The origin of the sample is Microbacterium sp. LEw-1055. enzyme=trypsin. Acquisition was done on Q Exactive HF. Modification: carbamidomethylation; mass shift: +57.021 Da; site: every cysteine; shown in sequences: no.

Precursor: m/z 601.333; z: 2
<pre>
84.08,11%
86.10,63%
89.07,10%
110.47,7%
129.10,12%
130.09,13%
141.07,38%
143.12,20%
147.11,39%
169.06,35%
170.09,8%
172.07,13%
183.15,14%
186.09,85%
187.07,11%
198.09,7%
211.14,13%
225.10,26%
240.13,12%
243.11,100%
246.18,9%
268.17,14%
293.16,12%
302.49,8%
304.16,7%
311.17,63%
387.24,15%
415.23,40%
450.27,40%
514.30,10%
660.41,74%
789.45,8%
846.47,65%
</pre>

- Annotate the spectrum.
  147.11: y1+ +K
246.18: y2+ +V
450.27: y4+ +GF
660.41: y6+ +PI
789.45: y7+ +E
846.47: y8+ +G
186.09: b2+ +AN
243.11: b3+ +G
129.10: y1-H2O+
130.09: y1-NH3+
169.06: b2-NH3+
225.10: b3-H2O+
172.07: NG internal
183.15: PI-CO internal
187.07: GE internal
211.14: PI internal
268.17: PIG internal
304.16: GFV internal
415.23: PIGF internal
514.30: PIGFV internal
84.08: immonium K-NH3
86.10: immonium L/I

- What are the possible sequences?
  1. ANGLGEPIGFVK (prob. 0.99)

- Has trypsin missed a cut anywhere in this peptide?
  No.